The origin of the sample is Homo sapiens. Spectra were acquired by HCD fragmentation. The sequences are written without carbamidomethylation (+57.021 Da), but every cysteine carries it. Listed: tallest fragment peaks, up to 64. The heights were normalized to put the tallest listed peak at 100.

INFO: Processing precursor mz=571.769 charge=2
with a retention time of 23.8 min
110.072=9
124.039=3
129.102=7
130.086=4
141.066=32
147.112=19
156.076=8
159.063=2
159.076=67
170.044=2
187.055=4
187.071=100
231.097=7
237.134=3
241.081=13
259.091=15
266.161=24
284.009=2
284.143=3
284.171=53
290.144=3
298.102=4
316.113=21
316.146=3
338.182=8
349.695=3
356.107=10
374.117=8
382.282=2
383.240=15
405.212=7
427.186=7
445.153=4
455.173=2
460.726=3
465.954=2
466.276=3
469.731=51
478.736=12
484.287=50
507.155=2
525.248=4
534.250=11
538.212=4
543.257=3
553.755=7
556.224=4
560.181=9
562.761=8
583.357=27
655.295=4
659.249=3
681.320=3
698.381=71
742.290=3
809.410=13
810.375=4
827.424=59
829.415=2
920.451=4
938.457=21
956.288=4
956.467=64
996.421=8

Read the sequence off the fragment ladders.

Precursor m/z 571.769, charge 2+, neutral mass 1141.523 Da.

Start at 19.018 (water plus a proton) and follow the y series from the C-terminus:
y1 147.112: +128.094 = K
y2 284.171: +137.059 = H
y3 383.240: +99.069 = V
y4 484.287: +101.047 = T
y5 583.357: +99.070 = V
y6 698.381: +115.024 = D
y7 827.424: +129.043 = E
y8 956.467: +129.043 = E
Last y ion to whole peptide (MH+): 186.06 = a gap that fits W, or A + D, or E + G (order open)

b ions, from the N-terminus, starting at a proton (1.007):
b 187.071: +186.064 = a gap that fits W, or A + D, or E + G (order open)
b 316.113: +129.042 = E
b 445.153: +129.040 = E
b 560.181: +115.028 = D
b 659.249: +99.068 = V
b 996.421: +337.172 = an unassigned stretch
How far from the last b ion to MH+ minus water? 128.10 = K

Result: [gap 186.064]EEDVTVHK, incomplete where a mass is shown.

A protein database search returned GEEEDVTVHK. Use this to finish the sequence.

- GE: calculated 186.064, observed 186.064
Total: 1141.525 Da calculated, 1141.523 Da from the precursor.

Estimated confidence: 0.99
Explained peaks:
* 110.072 = imm(H)
* 129.102 = y1-H2O
* 130.086 = y1-NH3
* 147.112 = y1
* 159.076 = a2
* 187.071 = b2
* 231.097 = int(EE-CO)
* 237.134 = int(VH)
* 241.081 = int(EE-H2O)
* 259.091 = int(EE)
* 266.161 = y2-H2O
* 284.171 = y2
* 298.102 = b3-H2O
* 316.113 = b3
* 338.182 = int(TVH)
* 349.695 = y6^2+
* 356.107 = int(EED-H2O)
* 374.117 = int(EED)
* 383.240 = y3
* 405.212 = y7-H2O^2+
* 445.153 = b4
* 466.276 = y4-H2O
* 469.731 = y8-H2O^2+
* 478.736 = y8^2+
* 484.287 = y4
* 534.250 = y9-H2O^2+
* 543.257 = y9^2+
* 560.181 = b5
* 562.761 = precursor-H2O^2+
* 583.357 = y5
* 659.249 = b6
* 698.381 = y6
* 742.290 = b7-H2O
* 809.410 = y7-H2O
* 827.424 = y7
* 938.457 = y8-H2O
* 956.467 = y8
* 996.421 = b9